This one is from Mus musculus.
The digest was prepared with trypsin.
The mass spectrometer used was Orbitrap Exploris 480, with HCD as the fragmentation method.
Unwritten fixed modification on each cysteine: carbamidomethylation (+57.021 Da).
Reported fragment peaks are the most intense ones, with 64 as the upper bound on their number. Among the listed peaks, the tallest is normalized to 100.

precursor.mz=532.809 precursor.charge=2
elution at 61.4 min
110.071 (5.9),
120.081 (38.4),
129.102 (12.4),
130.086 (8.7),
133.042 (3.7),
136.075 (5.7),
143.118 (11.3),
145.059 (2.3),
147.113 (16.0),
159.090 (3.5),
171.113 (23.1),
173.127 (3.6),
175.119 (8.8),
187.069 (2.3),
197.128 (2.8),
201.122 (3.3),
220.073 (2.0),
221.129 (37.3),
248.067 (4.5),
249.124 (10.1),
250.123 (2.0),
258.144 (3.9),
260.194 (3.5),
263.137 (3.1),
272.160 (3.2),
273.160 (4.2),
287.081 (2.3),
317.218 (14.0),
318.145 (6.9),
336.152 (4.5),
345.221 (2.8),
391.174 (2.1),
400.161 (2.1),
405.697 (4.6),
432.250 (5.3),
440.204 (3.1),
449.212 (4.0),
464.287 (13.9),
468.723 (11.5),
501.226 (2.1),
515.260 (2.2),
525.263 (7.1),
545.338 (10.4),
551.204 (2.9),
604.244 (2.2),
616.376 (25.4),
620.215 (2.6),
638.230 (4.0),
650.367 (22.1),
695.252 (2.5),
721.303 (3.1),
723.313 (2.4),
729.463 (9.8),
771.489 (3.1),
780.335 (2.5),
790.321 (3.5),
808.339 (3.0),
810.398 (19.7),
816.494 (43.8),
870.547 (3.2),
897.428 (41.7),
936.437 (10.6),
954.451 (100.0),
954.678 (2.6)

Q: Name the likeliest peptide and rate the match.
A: TFSIALSAVR - near certain, 99%

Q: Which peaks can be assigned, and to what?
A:
y1 175.119
y3 345.221
y4 432.250
y5 545.338
y6 616.376
y7 729.463
y8 816.494
b2 249.124
b3 336.152
b3-18 318.145
a2 221.129
internal SAV 258.144
internal SIA 272.160
Imm-F 120.081

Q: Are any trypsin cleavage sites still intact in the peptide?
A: Count: 0.